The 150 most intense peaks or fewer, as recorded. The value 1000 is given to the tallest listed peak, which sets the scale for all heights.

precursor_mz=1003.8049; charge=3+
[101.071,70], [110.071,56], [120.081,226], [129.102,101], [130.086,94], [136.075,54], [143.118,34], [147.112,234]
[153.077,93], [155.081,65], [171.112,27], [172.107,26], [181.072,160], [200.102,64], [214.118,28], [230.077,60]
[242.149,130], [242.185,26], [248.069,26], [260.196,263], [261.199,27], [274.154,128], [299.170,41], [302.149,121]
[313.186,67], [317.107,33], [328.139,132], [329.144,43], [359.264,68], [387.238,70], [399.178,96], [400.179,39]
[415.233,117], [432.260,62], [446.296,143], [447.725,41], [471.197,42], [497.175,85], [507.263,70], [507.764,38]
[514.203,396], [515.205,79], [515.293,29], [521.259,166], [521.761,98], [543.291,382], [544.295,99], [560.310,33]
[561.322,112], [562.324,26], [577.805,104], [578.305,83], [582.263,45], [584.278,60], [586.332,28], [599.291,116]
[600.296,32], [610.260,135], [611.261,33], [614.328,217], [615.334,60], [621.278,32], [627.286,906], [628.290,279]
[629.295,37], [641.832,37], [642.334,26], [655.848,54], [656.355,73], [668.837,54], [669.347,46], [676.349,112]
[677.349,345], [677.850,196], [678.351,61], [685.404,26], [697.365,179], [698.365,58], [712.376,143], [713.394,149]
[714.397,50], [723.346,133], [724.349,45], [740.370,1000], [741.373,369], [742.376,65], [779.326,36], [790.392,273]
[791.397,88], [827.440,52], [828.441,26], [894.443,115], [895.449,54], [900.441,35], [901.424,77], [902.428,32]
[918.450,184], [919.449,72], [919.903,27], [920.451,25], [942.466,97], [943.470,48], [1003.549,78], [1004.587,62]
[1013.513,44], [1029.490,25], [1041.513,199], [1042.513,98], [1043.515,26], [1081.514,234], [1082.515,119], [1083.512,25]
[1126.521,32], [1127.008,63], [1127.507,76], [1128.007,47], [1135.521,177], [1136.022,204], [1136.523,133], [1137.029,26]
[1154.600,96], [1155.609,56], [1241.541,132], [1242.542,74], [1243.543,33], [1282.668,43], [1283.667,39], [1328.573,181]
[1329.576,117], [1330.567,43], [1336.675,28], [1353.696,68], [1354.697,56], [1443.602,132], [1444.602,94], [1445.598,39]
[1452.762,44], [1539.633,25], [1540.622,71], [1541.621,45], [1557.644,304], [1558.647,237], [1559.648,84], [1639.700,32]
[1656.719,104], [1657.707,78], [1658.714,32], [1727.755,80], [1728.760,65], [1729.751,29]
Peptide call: (carb)-HFADLLPGFLQAVNDSC(cam)YQNDDSVLK (prob. 99%)
Chemical formula: C132H197N35O44S
Theoretical neutral mass: 3008.3974 Da
Precursor error: -1.5 ppm
Matched intensity: 85%
Protein match: Importin-5 (IPO5, O00410)
Organism: Homo sapiens
Explained peaks:
* 101.07 = immonium Q
* 110.07 = immonium H
* 120.08 = immonium F
* 129.10 = y1-H2O
* 130.09 = y1-NH3
* 136.08 = immonium Y
* 143.12 = internal-AV-CO
* 147.11 = y1
* 153.08 = a1
* 155.08 = internal-PG
* 171.11 = internal-AV
* 172.11 = internal-QA-CO
* 181.07 = b1
* 200.10 = internal-QA
* 214.12 = internal-VN
* 230.08 = internal-ND
* 242.15 = internal-LQ
* 242.19 = y2-H2O
* 248.07 = internal-SC(cam)
* 260.20 = y2
* 261.20 = y2 M+1
* 299.17 = internal-QAV
* 302.15 = internal-PGF
* 313.19 = internal-LQA
* 317.11 = internal-NDS
* 328.14 = b2
* 329.14 = internal-VND
* 359.26 = y3
* 399.18 = b3
* 400.18 = internal-AVND
* 415.23 = internal-LPGF
* 446.30 = y4
* 447.73 = b8²⁺
* 514.20 = b4
* 515.21 = b4 M+1
* 521.26 = b9²⁺
* 521.76 = b9²⁺ M+1
* 543.29 = internal-PGFLQ
* 544.30 = internal-PGFLQ M+1
* 561.32 = y5
* 562.32 = y5 M+1
* 577.81 = b10²⁺
* 578.31 = b10²⁺ M+1
* 599.29 = a5
* 600.30 = a5 M+1
* 614.33 = internal-PGFLQA
* 615.33 = internal-PGFLQA M+1
* 621.28 = y10²⁺
* 627.29 = b5
* 628.29 = b5 M+1
* 629.30 = b5 M+2
* 641.83 = b11²⁺
* 642.33 = b11²⁺ M+1
* 668.84 = b12-NH3²⁺
* 676.35 = y6
* 677.35 = b12²⁺
* 677.85 = b12²⁺ M+1
* 678.35 = b12²⁺ M+2
* 712.38 = a6
* 740.37 = b6
* 741.37 = b6 M+1
* 742.38 = b6 M+2
* 779.33 = y13²⁺
* 790.39 = y7
* 791.40 = y7 M+1
* 894.44 = b8
* 895.45 = b8 M+1
* 900.44 = y8-H2O
* 901.42 = y8-NH3
* 902.43 = y8-NH3 M+1
* 918.45 = y8
* 919.45 = y8 M+1
* 919.90 = y16-NH3²⁺
* 920.45 = y8 M+2
* 1013.51 = a9
* 1041.51 = b9
* 1042.51 = b9 M+1
* 1043.52 = b9 M+2
* 1081.51 = y9
* 1082.52 = y9 M+1
* 1083.51 = y9 M+2
* 1126.52 = y20-H2O²⁺
* 1127.01 = y20-NH3²⁺
* 1127.51 = y20-NH3²⁺ M+1
* 1128.01 = y20-NH3²⁺ M+2
* 1135.52 = y20²⁺
* 1136.02 = y20²⁺ M+1
* 1136.52 = y20²⁺ M+2
* 1137.03 = y20²⁺ M+3
* 1154.60 = b10
* 1155.61 = b10 M+1
* 1241.54 = y10
* 1242.54 = y10 M+1
* 1243.54 = y10 M+2
* 1328.57 = y11
* 1329.58 = y11 M+1
* 1336.68 = b12-NH3
* 1353.70 = b12
* 1354.70 = b12 M+1
* 1443.60 = y12
* 1444.60 = y12 M+1
* 1445.60 = y12 M+2
* 1452.76 = b13
* 1539.63 = y13-H2O
* 1540.62 = y13-NH3
* 1541.62 = y13-NH3 M+1
* 1557.64 = y13
* 1558.65 = y13 M+1
* 1559.65 = y13 M+2
* 1639.70 = y14-NH3
* 1656.72 = y14
* 1727.76 = y15
* 1728.76 = y15 M+1
* 1729.75 = y15 M+2

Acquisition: Species of origin: Homo sapiens. Sample conditions: material: cell line; strain: 59M. Digestion enzyme: trypsin. Fragmentation used: HCD.